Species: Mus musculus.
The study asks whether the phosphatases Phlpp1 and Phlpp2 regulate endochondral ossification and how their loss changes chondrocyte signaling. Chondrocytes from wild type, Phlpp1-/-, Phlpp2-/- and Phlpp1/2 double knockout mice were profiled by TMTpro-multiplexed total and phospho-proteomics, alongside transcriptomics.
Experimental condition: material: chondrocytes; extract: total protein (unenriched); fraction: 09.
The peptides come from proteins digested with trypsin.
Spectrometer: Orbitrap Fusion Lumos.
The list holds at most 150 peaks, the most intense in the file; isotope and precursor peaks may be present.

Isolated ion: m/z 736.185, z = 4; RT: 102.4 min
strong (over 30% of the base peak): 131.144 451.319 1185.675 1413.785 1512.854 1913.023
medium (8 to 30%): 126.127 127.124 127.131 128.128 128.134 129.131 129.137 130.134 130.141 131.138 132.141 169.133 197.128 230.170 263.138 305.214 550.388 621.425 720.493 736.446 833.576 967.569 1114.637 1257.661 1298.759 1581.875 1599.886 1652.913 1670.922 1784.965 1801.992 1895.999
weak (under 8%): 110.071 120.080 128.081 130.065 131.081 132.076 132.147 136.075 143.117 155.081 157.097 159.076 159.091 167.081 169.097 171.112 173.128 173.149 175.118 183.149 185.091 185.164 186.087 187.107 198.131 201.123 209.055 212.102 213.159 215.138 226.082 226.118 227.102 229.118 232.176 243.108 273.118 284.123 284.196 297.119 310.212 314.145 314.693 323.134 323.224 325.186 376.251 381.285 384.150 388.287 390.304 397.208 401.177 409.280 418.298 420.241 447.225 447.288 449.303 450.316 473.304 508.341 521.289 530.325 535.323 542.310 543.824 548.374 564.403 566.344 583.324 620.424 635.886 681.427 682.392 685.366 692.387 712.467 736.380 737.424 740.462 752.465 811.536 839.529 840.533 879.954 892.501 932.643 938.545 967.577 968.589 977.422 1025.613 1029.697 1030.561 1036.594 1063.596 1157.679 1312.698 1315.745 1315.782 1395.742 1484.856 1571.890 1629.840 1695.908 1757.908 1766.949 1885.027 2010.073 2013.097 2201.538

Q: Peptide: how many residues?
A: Its length is 19 residues.

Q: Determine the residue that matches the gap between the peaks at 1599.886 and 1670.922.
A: Subtraction gives 71.036, which matches the residue mass of alanine (A) (71.037).

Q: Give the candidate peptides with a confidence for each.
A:
1. [TMTpro]-DK[TMTpro]DFALDVSANQPVLVAVK[TMTpro] (99%)

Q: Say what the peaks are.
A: 120.080 -> F immonium, 126.127 -> tag reporter, 127.124 -> tag reporter, 127.131 -> tag reporter, 128.128 -> tag reporter, 128.134 -> tag reporter, 129.131 -> tag reporter, 129.137 -> tag reporter, 130.134 -> tag reporter, 130.141 -> tag reporter, 131.081 -> SA-CO internal, 131.138 -> tag reporter, 131.144 -> tag reporter, 132.141 -> tag reporter, 132.147 -> tag reporter, 143.117 -> VA-CO internal, 159.076 -> SA internal, 169.097 -> VS-H2O internal, 169.133 -> PV-CO internal, 171.112 -> VA internal, 185.164 -> VL-CO internal, 186.087 -> AN internal, 187.107 -> VS internal, 197.128 -> PV internal, 198.131 -> PV internal isotope, 201.123 -> LD-CO internal, 213.159 -> VL internal, 226.118 -> QP internal, 229.118 -> LD internal, 243.108 -> NQ internal, 273.118 -> SAN internal, 284.196 -> LVA internal, 305.214 -> tag ion, 310.212 -> PVL internal, 314.145 -> ANQ internal, 325.186 -> QPV internal, 401.177 -> SANQ internal, 409.280 -> PVLV internal, 420.241 -> b(1), 447.225 -> DFAL internal, 451.319 -> y(1), 550.388 -> y(2), 621.425 -> y(3), 720.493 -> y(4), 833.576 -> y(5), 932.643 -> y(6), 967.569 -> b(3), 1029.697 -> y(7), 1036.594 -> y(17)-H2O++, 1114.637 -> b(4), 1157.679 -> a(5), 1185.675 -> b(5), 1298.759 -> b(6), 1413.785 -> b(7), 1484.856 -> a(8), 1512.854 -> b(8), 1571.890 -> a(9), 1581.875 -> b(9)-H2O, 1599.886 -> b(9), 1652.913 -> b(10)-H2O, 1670.922 -> b(10), 1766.949 -> b(11)-H2O, 1784.965 -> b(11), 1885.027 -> a(12), 1895.999 -> b(12)-NH3, 1913.023 -> b(12), 2010.073 -> b(13)

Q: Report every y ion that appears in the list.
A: y1, y2, y3, y4, y5, y6 and y7.

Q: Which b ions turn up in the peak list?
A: b1, b3, b4, b5, b6, b7, b8, b9, b10, b11, b12 and b13.